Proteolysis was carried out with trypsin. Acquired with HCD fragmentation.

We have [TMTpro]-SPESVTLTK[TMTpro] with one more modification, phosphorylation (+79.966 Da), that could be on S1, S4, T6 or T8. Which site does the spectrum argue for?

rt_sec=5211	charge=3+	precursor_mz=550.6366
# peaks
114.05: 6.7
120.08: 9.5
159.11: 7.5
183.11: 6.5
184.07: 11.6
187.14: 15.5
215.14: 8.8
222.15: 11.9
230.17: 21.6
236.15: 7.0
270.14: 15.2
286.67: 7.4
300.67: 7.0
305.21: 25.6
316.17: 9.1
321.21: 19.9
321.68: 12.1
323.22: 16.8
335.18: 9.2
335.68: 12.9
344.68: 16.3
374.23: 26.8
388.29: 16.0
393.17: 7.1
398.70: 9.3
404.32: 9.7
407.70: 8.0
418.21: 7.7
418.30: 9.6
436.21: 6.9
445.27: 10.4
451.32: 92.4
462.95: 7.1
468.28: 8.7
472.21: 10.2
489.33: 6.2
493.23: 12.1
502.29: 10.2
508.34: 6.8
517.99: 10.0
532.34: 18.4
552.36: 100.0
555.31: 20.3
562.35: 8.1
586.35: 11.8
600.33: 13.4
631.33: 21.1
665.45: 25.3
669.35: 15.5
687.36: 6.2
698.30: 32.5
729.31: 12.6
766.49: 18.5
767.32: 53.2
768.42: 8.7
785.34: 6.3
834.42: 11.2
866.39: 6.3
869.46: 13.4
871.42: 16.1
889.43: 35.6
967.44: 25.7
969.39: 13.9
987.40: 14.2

The fragment evidence, b1 at 472.21 and b3 at 698.30, agrees with S1 but not with S4. Modification at S1 explains b1 at 472.21, b3 at 698.30 and y4 at 766.49; modification at T6 does not. The site that agrees with y2 at 552.36, y3 at 665.45 and b3 at 698.30 is S1 and not T8. The modification resides on S1; written in full, [TMTpro]-S[Phospho]PESVTLTK[TMTpro].

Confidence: 0.99
Assignments: {"305.21": "tag ion", "451.32": "y1", "472.21": "b1", "552.36": "y2", "600.33": "b3-H3PO4", "665.45": "y3", "687.36": "b4-H3PO4", "698.30": "b3", "766.49": "y4", "767.32": "b4-H2O", "785.34": "b4", "866.39": "b5-H2O", "967.44": "b6-H2O"}